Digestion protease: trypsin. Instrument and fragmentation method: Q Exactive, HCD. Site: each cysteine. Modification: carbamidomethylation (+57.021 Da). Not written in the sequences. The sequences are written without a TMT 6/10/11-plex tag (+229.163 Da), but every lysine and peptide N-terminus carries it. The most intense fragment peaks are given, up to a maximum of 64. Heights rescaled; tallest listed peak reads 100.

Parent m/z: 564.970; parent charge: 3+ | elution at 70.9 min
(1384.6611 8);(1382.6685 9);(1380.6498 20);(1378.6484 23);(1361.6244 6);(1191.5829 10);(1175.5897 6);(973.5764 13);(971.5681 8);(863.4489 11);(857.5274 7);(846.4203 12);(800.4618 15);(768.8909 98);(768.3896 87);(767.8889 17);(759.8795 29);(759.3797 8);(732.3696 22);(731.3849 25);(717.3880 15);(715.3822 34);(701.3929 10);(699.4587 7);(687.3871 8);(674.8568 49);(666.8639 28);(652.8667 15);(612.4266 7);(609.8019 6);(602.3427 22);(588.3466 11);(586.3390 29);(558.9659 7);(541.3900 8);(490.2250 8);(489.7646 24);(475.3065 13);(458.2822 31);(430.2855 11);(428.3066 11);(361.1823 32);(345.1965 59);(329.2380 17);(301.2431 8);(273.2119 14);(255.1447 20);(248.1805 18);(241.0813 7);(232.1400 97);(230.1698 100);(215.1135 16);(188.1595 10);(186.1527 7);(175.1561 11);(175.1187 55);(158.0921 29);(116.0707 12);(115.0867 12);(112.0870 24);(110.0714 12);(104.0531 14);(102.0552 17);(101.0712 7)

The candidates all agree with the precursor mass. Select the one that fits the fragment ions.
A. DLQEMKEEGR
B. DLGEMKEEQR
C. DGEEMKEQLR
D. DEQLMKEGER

DLQEMKEEGR, labeled A.

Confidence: 0.99
Explained peaks:
101.0712 imm. Q
102.0552 imm. E
104.0531 imm. M
112.0870 imm. R-NH3
158.0921 y1-NH3
175.1187 y1
215.1135 y2-NH3
230.1698 whole tag
232.1400 y2
345.1965 b1
361.1823 y3
430.2855 a2
458.2822 b2
489.7646 y6++
490.2250 y4
558.9659 precursor-H2O+++
586.3390 b3
602.3427 b6++
609.8019 y8-NH3++
666.8639 b7++
674.8568 y9++
687.3871 a4
715.3822 b4
731.3849 b8++
846.4203 b5